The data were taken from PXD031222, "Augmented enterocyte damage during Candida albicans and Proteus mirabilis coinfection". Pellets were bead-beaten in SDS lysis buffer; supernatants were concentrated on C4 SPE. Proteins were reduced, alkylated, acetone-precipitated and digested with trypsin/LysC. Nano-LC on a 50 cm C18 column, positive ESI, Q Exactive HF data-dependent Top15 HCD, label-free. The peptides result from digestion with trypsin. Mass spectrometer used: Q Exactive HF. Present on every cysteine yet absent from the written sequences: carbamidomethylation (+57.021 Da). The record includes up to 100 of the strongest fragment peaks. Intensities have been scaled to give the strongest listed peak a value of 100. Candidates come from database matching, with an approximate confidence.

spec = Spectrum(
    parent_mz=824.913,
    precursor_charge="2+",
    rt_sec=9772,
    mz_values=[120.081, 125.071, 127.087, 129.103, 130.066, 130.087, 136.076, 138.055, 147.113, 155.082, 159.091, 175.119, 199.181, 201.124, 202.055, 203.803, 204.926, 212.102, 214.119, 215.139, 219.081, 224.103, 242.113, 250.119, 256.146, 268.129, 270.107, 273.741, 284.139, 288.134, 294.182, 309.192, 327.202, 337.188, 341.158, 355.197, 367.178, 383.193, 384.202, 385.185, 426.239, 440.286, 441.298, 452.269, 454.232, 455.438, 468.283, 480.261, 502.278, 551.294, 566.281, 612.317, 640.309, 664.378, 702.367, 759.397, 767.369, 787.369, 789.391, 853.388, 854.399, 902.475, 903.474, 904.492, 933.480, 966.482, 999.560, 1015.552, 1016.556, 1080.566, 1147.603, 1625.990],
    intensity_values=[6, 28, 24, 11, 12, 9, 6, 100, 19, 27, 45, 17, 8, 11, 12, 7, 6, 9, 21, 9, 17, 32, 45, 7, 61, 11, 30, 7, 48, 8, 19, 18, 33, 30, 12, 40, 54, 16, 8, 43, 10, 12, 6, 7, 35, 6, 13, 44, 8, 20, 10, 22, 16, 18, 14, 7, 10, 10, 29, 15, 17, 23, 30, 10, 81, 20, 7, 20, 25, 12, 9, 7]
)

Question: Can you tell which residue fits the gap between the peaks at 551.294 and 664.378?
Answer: Spacing 113.084 -> leucine or isoleucine (L/I), residue mass 113.084.

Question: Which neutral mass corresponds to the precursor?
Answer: 1647.811 Da, calculated as (m/z − 1.00728) × 2.

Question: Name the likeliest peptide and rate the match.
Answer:
1. AM(+15.99)PWTLPGDLAWFK, 99%

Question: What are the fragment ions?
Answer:
mz,ion
933.480,y8
367.178,int(PWT-H2O)
159.091,imm W
480.261,y3
385.185,int(PWT)
454.232,int(PGDLA)
270.107,int(PGD)
789.391,y13^2
155.082,b2-CH4SO
551.294,y4
294.182,y2
147.113,y1
664.378,y5
219.081,b2
640.309,int(PGDLAW)
383.193,int(LPGD)
129.103,y1-H2O
1147.603,y10
130.087,y1-NH3
288.134,a3
120.081,imm F

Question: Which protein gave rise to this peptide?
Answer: Dihydrofolate reductase (folA, B4F2I5, Proteus mirabilis), residues 20 to 33.

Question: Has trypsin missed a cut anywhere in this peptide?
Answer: No, none.